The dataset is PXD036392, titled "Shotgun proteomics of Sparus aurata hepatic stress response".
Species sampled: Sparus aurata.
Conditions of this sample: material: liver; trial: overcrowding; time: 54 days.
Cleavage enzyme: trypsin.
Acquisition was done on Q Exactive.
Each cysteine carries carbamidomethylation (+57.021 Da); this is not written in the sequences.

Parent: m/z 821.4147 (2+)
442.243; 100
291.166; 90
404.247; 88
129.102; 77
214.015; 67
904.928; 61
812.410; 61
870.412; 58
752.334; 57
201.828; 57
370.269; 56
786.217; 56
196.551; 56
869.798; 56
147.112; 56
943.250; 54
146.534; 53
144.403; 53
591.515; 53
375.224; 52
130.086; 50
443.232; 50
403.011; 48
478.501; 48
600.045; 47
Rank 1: DREGFFTNGLTLGSK 90%
Molecular formula: C72H112N20O24
Precursor error: -0.6 ppm
Share of listed intensity explained: 32%
Protein match: Profilin (pfn2, A0A671Z4F9)
Protein positions: 54-68
Identified fragments:
m/z 129.102: y1-18
m/z 130.086: y1-17
m/z 147.112: y1
m/z 291.166: y3
m/z 404.247: y4
m/z 752.334: b6
m/z 812.410: precursor-18(2+)